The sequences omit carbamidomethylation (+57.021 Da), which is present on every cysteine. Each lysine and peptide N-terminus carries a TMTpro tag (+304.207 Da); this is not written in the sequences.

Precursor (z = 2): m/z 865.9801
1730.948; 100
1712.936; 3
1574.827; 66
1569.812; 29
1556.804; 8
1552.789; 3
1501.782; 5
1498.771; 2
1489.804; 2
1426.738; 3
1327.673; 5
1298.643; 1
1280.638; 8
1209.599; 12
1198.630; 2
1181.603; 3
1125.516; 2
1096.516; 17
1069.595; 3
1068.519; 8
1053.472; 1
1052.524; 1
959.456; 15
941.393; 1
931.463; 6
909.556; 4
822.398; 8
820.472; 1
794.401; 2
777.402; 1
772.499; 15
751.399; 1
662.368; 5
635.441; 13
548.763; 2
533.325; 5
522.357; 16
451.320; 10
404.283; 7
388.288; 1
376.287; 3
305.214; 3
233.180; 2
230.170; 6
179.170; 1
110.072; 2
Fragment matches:
| m/z | ion |
|---|---|
| 451.320 | y1 +K |
| 522.357 | y2 +A |
| 635.441 | y3 +L |
| 772.499 | y4 +H |
| 909.556 | y5 +H |
| 1069.595 | y6 +C |
| 1198.630 | y7 +E |
| 1327.673 | y8 +E |
| 404.283 | b1 +V |
| 533.325 | b2 +E |
| 662.368 | b3 +E |
| 822.398 | b4 +C |
| 959.456 | b5 +H |
| 1096.516 | b6 +H |
| 548.763 | b6++ |
| 1209.599 | b7 +L |
| 1280.638 | b8 +A |
| 1181.603 | y7-NH3 |
| 376.287 | a1 |
| 794.401 | a4 |
| 931.463 | a5 |
| 1068.519 | a6 |
| 1730.948 | prec |
| 110.072 | immonium H |
| 305.214 | whole tag |
Proposed peptide: VEECHHLAK
Est. probability: 99%
Other contenders: none close
Formula: C63[13C]14H125N17[15N]4O21S
Calculated mass: 1729.9431 Da
Explained intensity: 66%
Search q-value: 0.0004
Measured neutral mass: 1729.946 Da

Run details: Organism of origin: Python bivittatus. Proteolysis was carried out with trypsin. Tandem mass spectra were obtained on Q Exactive HF-X. Charge deconvolution was applied to those fragments whose charge was readable.